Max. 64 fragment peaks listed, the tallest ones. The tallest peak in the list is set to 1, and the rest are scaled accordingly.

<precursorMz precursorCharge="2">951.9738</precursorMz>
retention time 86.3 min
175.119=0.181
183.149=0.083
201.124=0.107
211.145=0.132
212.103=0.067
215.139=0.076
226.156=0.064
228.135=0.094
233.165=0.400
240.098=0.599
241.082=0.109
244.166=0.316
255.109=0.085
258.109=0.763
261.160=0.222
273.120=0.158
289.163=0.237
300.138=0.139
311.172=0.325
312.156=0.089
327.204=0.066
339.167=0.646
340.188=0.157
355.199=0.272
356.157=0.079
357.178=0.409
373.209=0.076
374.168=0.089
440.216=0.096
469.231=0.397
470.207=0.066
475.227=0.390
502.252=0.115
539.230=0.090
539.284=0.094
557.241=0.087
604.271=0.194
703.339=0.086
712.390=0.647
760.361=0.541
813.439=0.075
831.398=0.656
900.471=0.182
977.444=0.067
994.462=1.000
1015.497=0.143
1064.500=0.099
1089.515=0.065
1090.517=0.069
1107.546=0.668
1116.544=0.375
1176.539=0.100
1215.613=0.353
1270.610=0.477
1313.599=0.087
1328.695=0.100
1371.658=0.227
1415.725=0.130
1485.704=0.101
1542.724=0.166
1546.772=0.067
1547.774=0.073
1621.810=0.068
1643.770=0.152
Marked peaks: 244.166 = y2 +PK | 373.209 = y3 +E | 502.252 = y4 +E | 712.390 = y6 +PL | 813.439 = y7 +T | 900.471 = y8 +S | 1015.497 = y9 +D | 1116.544 = y10 +T | 1215.613 = y11 +V | 1328.695 = y12 +I | 1415.725 = y13 +S | 1546.772 = y14 +M | 258.109 = b2 +EQ | 357.178 = b3 +V | 1090.517 = b10 | 226.156 = y2-H2O | 355.199 = y3-H2O | 240.098 = b2-H2O | 241.082 = b2-NH3 | 339.167 = b3-H2O | 470.207 = b4-H2O | 557.241 = b5-H2O | 1270.610 = b12-H2O | 183.149 = int. PL-CO | 201.124 = int. SI | 211.145 = int. PL | 228.135 = int. QV | 340.188 = int. PLE | 469.231 = int. PLEE | 1547.774 = y14 isotope
Top candidate: EQVMSIVTDSTPLEEPK (0.99)
Mods: none
Molecular formula: C81H135N19O31S
Cleavages seen: 13 of 16
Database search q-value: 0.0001
Species: Fusobacterium nucleatum
Measured neutral mass: 1901.933 Da
Stretches of unproven order: E1-Q2, P12-L13, P16-K17

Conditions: The sample was obtained from Fusobacterium nucleatum subsp. nucleatum ATCC 23726. The sample: strain: ATCC 23726; material: cells; genome: NZ_CP028109.1. enzyme=trypsin. Instrument used: Orbitrap Fusion. Fragmentation used: HCD.